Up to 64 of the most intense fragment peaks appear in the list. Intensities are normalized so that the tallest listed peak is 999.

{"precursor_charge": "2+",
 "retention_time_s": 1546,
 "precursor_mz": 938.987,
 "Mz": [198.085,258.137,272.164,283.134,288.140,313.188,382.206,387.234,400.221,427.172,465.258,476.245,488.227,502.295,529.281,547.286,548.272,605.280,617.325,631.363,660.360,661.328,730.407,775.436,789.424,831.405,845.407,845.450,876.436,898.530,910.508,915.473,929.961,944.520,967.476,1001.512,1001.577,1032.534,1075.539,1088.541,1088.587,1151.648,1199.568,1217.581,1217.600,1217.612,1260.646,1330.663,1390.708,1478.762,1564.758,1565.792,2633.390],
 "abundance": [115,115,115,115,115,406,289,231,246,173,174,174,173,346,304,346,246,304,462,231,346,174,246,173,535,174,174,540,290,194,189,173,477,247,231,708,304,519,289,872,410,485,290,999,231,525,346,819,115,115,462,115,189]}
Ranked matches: {"AIQSFLESGVDLDDVLR": "near certain"}
Chemical formula: C82H133N21O29 | Backbone bonds with an ion: 11 of 16 | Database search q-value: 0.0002
Peak labels: y4 502.295, y5 617.325, y6 730.407, y7 845.450, y8 944.520, y9 1001.512, y10 1088.541, y11 1217.600, y12 1330.663, y14 1564.758, b3 313.188, b4 400.221, b5 547.286, b6 660.360, b7 789.424, b8 876.436, b10 1032.534, b12 1260.646, y11-H2O 1199.568, b4-H2O 382.206, b5-H2O 529.281, b9-H2O 915.473, parent-H2O^2 929.961, internal-IQSF 476.245

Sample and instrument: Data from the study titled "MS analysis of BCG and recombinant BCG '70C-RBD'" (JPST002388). The study checks expression of a recombinant fusion protein (MPB70 C-terminal region with the SARS-CoV-2 spike receptor-binding domain) in Mycobacterium bovis BCG. Culture filtrate and cell lysate of parental BCG and recombinant BCG 70C-RBD were separated by SDS-PAGE, and bands near 40 and 60 kDa were analysed by LC-MS/MS. Recorded for this sample: organism: Mycobacterium bovis BCG; medium: Sauton medium; extract: SDS-PAGE gel band, in-gel trypsin digest. Proteins were cut into peptides with trypsin. Note that the instrument was TripleTOF 5600.